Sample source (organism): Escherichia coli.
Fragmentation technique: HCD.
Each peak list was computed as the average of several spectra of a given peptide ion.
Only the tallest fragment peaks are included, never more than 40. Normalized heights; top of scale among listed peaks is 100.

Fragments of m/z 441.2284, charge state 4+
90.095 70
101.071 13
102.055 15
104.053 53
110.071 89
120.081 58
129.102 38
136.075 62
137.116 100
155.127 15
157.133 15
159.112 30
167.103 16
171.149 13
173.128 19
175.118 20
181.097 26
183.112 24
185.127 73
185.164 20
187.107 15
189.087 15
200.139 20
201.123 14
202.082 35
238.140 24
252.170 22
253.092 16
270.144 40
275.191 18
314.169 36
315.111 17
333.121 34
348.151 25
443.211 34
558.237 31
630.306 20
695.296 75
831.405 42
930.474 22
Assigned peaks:
y1 +R[+10.0083] 185.127
y2 +E 314.169
y3 +E 443.211
y4 +D 558.237
y5 +H 695.296
y5++ 348.151
y6 +K[+8.0142] 831.405
y7 +V 930.474
b3 +MSN 333.121
b3-H2O 315.111
SV-CO internal 159.112
VT-CO internal 173.128
VT-H2O internal 183.112
SV internal 187.107
TS internal 189.087
VT internal 201.123
SN internal 202.082
HD internal 253.092
immonium E 102.055
immonium M 104.053
immonium H 110.071
Possible identities:
1. MSNLVTSVVK[+8.0142]HDEER[+10.0083], high
Modifications: a heavy SILAC label on K10 and a heavy SILAC label on R15
Protein's organism: Escherichia coli